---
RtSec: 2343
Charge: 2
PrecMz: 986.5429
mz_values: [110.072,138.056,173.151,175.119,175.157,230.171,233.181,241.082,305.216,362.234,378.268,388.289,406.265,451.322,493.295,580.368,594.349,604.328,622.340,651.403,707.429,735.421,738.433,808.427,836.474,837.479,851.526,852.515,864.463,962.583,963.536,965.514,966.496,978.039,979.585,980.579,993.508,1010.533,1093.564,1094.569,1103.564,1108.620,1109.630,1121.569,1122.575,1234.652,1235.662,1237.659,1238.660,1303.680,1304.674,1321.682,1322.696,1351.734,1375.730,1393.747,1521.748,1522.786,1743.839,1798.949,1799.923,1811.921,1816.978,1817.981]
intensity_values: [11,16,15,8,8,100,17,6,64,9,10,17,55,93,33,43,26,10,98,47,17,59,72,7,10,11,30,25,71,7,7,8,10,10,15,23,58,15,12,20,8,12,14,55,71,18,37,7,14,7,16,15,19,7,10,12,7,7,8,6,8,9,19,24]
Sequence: (tmtpro)-TSELEEQLSAEK(tmtpro)
Estimated confidence: confident
PTMs: a TMTpro tag on the N-terminus and a TMTpro tag on K12 | Molecular formula: C72[13C]14H144N16[15N]4O31 | Calculated monoisotopic mass: 1971.0657 Da | Error: +2.8 ppm | Explained intensity: 69% | Bonds covered: 11 of 11 | Precursor neutral mass: 1971.071 Da | Order taken from the database: none
Matched peaks: 451.322 (y1), 580.368 (y2), 651.403 (y3), 738.433 (y4), 851.526 (y5), 979.585 (y6), 1108.620 (y7), 1237.659 (y8), 406.265 (b1), 493.295 (b2), 622.340 (b3), 735.421 (b4), 864.463 (b5), 993.508 (b6), 1121.569 (b7), 1234.652 (b8), 1321.682 (b9), 1521.748 (b11), 604.328 (b3-H2O), 1103.564 (b7-H2O), 1303.680 (b9-H2O), 1304.674 (b9-NH3), 378.268 (a1), 594.349 (a3), 707.429 (a4), 836.474 (a5), 965.514 (a6), 978.039 (parent-NH3++), 305.216 (cleaved tag), 837.479 (a5 M+1), 1109.630 (y7 M+1), 1122.575 (b7 M+1), 1322.696 (b9 M+1)

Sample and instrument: Sample source (organism): Mus musculus. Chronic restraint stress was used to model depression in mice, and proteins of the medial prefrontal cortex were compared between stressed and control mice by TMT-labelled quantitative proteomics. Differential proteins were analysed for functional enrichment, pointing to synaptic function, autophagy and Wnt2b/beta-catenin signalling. Experimental condition: material: medial prefrontal cortex. Digestion enzyme: trypsin. MS/MS acquired on Orbitrap Fusion Lumos.